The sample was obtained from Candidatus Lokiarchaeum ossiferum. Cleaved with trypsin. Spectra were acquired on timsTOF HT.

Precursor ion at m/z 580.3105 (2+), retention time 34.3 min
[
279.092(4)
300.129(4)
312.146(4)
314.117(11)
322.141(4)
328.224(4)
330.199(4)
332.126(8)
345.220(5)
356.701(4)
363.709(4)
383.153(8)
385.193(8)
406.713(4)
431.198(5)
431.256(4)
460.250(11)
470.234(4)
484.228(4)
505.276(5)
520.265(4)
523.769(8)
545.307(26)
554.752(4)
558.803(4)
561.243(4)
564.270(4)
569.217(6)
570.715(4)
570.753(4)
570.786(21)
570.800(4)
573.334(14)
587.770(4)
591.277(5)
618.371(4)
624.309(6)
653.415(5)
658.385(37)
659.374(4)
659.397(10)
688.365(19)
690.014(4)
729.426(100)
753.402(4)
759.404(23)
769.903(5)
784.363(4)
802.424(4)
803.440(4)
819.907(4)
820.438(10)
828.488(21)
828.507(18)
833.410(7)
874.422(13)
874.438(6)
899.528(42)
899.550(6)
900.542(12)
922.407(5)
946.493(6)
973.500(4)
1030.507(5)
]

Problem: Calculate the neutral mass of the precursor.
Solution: 1158.606 Da; that is (m/z − 1.00728) times 2.

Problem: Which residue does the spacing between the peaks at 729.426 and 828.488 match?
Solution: The spacing comes out at 99.062. That corresponds to valine (V), residue mass 99.068.

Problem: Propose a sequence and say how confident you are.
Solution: EMAVALNANVK
Certainty: 0.99

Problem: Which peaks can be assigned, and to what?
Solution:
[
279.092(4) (none)
300.129(4) (int NAN)
312.146(4) (none)
314.117(11) (b3-H2O)
322.141(4) (none)
328.224(4) (none)
330.199(4) (none)
332.126(8) (b3)
345.220(5) (none)
356.701(4) (y7-NH3++)
363.709(4) (none)
383.153(8) (none)
385.193(8) (none)
406.713(4) (none)
431.198(5) (b4)
431.256(4) (y4)
460.250(11) (none)
470.234(4) (none)
484.228(4) (b5-H2O)
505.276(5) (none)
520.265(4) (none)
523.769(8) (none)
545.307(26) (y5)
554.752(4) (none)
558.803(4) (none)
561.243(4) (none)
564.270(4) (none)
569.217(6) (none)
570.715(4) (none)
570.753(4) (none)
570.786(21) (none)
570.800(4) (none)
573.334(14) (none)
587.770(4) (none)
591.277(5) (none)
618.371(4) (none)
624.309(6) (none)
653.415(5) (none)
658.385(37) (y6)
659.374(4) (none)
659.397(10) (none)
688.365(19) (none)
690.014(4) (none)
729.426(100) (y7)
753.402(4) (none)
759.404(23) (none)
769.903(5) (none)
784.363(4) (none)
802.424(4) (none)
803.440(4) (none)
819.907(4) (none)
820.438(10) (none)
828.488(21) (y8)
828.507(18) (none)
833.410(7) (none)
874.422(13) (none)
874.438(6) (none)
899.528(42) (y9)
899.550(6) (none)
900.542(12) (none)
922.407(5) (none)
946.493(6) (none)
973.500(4) (none)
1030.507(5) (none)
]

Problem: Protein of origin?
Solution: Lsm C-terminal domain-containing protein (NEF87_002180, A0ABY6HQV7), residues 12 to 22.